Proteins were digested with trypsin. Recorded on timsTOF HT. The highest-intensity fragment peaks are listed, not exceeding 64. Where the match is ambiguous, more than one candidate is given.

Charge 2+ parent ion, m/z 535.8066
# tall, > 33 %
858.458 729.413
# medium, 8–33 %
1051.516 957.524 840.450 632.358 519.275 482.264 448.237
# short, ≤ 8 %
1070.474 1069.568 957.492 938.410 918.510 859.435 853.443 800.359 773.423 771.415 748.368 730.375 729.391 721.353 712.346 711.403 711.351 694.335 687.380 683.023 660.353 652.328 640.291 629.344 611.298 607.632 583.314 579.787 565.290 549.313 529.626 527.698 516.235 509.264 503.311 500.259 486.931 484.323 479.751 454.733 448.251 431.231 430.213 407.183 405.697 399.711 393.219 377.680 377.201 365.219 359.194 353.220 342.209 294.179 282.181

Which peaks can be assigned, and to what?
internal-PIA 282.18
b3 342.21
internal-PIAA 353.22
y3-H2O 359.19
y3 377.20
y4 448.24
y5 519.28
y6 632.36
y7-H2O 711.40
y7 729.41
y8-H2O 840.45
y8 858.46
y9 957.52

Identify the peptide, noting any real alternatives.
LVEPIAAETK
ID confidence: secure

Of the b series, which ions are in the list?
b3.

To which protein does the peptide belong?
Co-chaperonin GroES (groES, A0A3M7L5Y8), residues 13 to 22.

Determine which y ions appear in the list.
y3, y4, y5, y6, y7, y8 and y9.

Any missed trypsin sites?
It has none.